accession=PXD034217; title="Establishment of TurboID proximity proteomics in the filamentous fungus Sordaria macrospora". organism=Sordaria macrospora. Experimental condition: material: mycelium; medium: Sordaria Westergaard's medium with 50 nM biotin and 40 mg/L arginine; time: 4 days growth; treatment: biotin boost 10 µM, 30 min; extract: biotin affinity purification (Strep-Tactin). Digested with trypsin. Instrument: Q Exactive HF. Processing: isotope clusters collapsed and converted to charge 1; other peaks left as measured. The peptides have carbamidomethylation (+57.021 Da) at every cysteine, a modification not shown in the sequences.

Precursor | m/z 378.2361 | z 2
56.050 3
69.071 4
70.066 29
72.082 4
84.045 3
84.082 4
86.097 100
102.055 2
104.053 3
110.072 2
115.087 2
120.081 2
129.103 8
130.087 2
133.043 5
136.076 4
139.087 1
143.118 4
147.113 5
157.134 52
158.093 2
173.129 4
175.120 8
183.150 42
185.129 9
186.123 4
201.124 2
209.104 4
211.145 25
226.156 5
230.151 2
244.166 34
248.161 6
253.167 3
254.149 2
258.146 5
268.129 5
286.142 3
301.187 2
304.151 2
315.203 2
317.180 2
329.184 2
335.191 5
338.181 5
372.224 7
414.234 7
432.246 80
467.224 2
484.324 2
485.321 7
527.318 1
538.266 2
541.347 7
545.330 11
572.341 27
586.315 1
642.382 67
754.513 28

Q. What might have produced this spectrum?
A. IPLPSTK [near certain]

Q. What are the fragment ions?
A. imm P at 70.066; imm K-NH3 at 84.082; imm L/I at 86.097; y1-H2O at 129.103; y1-NH3 at 130.087; y1 at 147.113; a2 at 183.150; b2 at 211.145; y2-H2O at 230.151; y2 at 248.161; int PST-H2O at 268.129; int PST at 286.142; y3-H2O at 317.180; y3 at 335.191; y4-H2O at 414.234; y4 at 432.246; y5-H2O at 527.318; y5 at 545.330; y6 at 642.382